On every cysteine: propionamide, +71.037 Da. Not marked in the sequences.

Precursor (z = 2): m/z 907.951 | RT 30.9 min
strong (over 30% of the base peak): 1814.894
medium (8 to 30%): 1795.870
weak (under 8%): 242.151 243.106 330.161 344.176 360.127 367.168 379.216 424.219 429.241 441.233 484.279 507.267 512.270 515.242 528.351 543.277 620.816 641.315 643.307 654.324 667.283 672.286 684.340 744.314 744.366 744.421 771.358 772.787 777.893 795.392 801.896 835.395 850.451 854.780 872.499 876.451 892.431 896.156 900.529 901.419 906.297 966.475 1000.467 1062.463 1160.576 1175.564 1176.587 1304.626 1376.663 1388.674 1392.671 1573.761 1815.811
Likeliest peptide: LQHQTELGNQLEYNK [0.90]
Modified residues: none | Elemental formula: C78H123N23O27 | Calculated monoisotopic mass: 1813.8959 Da | Intensity explained: 8% | Source protein: Serine/threonine-protein kinase TAO2 (TAOK2, Q9UL54) | Measured neutral mass: 1813.887 Da
Fragment matches:
| m/z | ion |
|---|---|
| 424.219 | y3 |
| 1573.761 | y13 |
| 242.151 | b2 |
| 379.216 | b3 |
| 507.267 | b4 |
| 850.451 | b7 |
| 777.893 | b13^2+ |

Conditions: In terms of species, the sample is from Homo sapiens. The sample: material: cerebral cortex; clinical group: chronic traumatic encephalopathy; extract: sarkosyl-insoluble fraction. Enzymatic digestion was performed using trypsin. The measurements were made on timsTOF Pro.